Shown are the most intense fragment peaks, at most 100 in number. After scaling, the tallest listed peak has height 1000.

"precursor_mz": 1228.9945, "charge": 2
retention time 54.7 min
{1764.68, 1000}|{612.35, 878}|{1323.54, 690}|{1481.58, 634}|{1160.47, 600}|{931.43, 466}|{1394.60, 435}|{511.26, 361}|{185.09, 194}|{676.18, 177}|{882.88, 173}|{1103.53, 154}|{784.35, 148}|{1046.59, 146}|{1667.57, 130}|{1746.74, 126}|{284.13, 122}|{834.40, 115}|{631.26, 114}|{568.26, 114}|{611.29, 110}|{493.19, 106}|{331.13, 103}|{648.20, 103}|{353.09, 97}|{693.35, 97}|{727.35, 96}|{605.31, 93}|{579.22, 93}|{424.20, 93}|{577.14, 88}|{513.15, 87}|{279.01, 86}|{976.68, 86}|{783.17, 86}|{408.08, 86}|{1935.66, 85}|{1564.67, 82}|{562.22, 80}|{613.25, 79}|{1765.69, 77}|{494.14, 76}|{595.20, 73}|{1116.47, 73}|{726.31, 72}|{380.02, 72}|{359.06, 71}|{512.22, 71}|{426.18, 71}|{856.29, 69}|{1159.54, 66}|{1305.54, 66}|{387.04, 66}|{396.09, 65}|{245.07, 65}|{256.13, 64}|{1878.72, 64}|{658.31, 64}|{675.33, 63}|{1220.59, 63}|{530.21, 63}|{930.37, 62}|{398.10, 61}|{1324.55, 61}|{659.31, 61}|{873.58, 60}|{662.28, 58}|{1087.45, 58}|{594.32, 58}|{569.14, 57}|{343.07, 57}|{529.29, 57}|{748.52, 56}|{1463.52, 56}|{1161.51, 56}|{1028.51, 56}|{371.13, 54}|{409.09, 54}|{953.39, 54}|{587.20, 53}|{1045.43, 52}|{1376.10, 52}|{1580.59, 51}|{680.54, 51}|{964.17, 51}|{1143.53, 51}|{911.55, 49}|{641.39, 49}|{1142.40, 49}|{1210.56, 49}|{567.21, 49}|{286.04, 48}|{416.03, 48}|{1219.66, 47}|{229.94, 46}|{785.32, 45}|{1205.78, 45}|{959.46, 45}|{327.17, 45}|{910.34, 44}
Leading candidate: YDENGNPWSAYGGDFGDTPNDR(+10.01) 0.99
Elemental formula: C99[13C]6H139N25[15N]4O40
Theoretical neutral mass: 2455.9817 Da
Mass error: -2.9 ppm
Share of listed intensity explained: 68%
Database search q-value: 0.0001
Observed mass: 2455.974 Da
Annotation:
- y1, 185.09
- y4, 511.26
- y5, 612.35
- y6, 727.35
- y7, 784.35
- y8, 931.43
- y9, 1046.59
- y10, 1103.53
- y11, 1160.47
- y12, 1323.54
- y12 2+, 662.28
- y13, 1394.60
- y14, 1481.58
- y15, 1667.57
- y15 2+, 834.40
- y16, 1764.68
- y16 2+, 882.88
- y17, 1878.72
- y18, 1935.66
- b2, 279.01
- b3, 408.08
- b5, 579.22
- b6, 693.35
- y4-H2O, 493.19
- y5-H2O, 594.32
- y5-NH3, 595.20
- y9-H2O, 1028.51
- y11-H2O, 1142.40
- y11-NH3, 1143.53
- y12-H2O, 1305.54
- y14-H2O, 1463.52
- y16-H2O, 1746.74
- b5-NH3, 562.22
- b6-H2O, 675.33
- b6-NH3, 676.18
- b9-H2O, 1045.43
- b10-H2O, 1116.47
- y4 isotope, 512.22
- y5 isotope, 613.25
- y7 isotope, 785.32
- y11 isotope, 1161.51
- y12 isotope, 1324.55
- y16 isotope, 1765.69

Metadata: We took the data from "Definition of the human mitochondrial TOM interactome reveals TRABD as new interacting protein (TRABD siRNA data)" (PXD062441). Material from Homo sapiens was analysed. Recorded for this sample: strain: HEK293 Flp-In T-REx; material: whole cell lysate; medium: SILAC DMEM high glucose with 10% dialyzed FBS; time: 72 h after siRNA transfection; silac mix: TRABD siRNA versus non-targeting siRNA. Proteolysis was carried out with trypsin. Instrument used: Orbitrap Ascend. Fragmentation used: HCD. Expect fragment mass errors of up to 0.5 m/z.